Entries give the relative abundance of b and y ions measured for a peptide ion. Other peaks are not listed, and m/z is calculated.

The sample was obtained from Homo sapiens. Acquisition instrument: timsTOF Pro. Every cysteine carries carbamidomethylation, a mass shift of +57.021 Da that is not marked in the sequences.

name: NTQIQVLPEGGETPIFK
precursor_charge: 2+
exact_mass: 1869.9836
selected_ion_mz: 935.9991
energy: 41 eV
masses: [216.0979,294.1812,344.1565,457.2405,504.3181,585.2991,605.3657,684.3675,734.4083,791.4298,797.4516,848.4512,977.4938,1074.5466,1187.6306,1286.6991,1367.6802,1414.7577]
heights: [48,62,51,41,14,90,41,100,27,44,89,45,42,99,76,42,22,62]
annotation: ["b2","y2","b3","b4","y4","b5","y5","b6","y6","y7","b7","y8","y9","y10","y11","y12","b13","y13"]

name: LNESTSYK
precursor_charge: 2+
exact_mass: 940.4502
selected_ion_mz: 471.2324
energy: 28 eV
masses: [310.1761,397.2082,444.2089,498.2558,585.2878,632.2886,714.3304,828.3734]
heights: [88,52,54,39,53,100,52,56]
annotation: ["y2","y3","b4","y4","y5","b6","y6","y7"]

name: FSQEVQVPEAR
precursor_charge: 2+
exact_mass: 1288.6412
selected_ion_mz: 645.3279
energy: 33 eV
masses: [472.2514,492.2089,571.3198,699.3784,719.3359,798.4468,927.4894,1055.5480]
heights: [100,42,45,65,99,56,26,59]
annotation: ["y4","b4","y5","y6","b6","y7","y8","y9"]

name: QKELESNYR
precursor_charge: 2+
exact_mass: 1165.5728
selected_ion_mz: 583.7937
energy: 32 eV
masses: [386.2034,539.2573,668.2998,715.3621,781.3839,829.4050,910.4265,992.4683,1038.5215]
heights: [79,72,70,15,48,40,100,52,36]
annotation: ["b3","y4","y5","b6","y6","b7","y7","b8","y8"]

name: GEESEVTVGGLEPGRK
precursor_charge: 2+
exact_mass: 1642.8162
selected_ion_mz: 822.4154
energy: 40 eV
masses: [813.4577,912.5261,1013.5738,1112.6422,1187.5426,1328.7168]
heights: [10,64,100,10,29,57]
annotation: ["y8","y9","y10","y11","b12","y13"]

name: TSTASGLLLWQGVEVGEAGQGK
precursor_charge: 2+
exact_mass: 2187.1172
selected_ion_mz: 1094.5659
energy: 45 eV
masses: [389.2143,505.2253,589.2940,618.3093,646.3155,731.3934,745.3839,844.4775,874.4265,973.4949,1030.5164,1030.5568,1158.5750,1158.6154,1344.6543,1457.7383,1570.8224]
heights: [75,49,54,42,67,90,76,80,100,53,83,47,21,21,46,43,32]
annotation: ["y4","b6","y6","b7","y7","b8","y8","b9","y9","y10","y11","b10","y12","b11","y13","y14","y15"]